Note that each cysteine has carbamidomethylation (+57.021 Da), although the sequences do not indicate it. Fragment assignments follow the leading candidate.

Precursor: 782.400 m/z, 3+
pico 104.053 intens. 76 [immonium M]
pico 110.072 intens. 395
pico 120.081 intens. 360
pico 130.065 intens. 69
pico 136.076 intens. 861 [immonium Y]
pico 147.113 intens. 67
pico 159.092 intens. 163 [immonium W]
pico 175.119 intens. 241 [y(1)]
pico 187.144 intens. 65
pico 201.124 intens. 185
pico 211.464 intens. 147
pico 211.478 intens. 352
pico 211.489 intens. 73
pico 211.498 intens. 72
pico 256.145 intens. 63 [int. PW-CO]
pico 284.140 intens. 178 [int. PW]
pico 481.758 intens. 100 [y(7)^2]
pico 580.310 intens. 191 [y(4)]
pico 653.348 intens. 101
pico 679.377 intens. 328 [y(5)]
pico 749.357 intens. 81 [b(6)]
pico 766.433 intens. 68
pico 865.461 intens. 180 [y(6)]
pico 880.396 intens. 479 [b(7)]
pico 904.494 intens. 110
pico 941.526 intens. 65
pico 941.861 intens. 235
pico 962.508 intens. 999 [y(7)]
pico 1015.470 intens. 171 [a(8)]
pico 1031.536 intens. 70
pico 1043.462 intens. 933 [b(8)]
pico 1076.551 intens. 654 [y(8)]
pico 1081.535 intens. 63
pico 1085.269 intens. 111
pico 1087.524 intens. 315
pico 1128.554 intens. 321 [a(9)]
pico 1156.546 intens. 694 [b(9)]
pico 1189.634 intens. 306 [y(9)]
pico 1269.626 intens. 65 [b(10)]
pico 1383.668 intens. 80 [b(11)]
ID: YRVENSMYIINPWVYLER, 99%
Cleavages seen: 10 of 17; Protein match: Protein LEG1 homolog (LEG1, Q6P5S2); Residues: 43-60; Organism: Homo sapiens; Stretches of unproven order: Y1-S6, Y15-E17

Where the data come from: The sample was sourced from Homo sapiens. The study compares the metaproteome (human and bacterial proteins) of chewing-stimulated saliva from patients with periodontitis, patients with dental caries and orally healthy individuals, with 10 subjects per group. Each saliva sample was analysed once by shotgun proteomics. Dissociation method: HCD.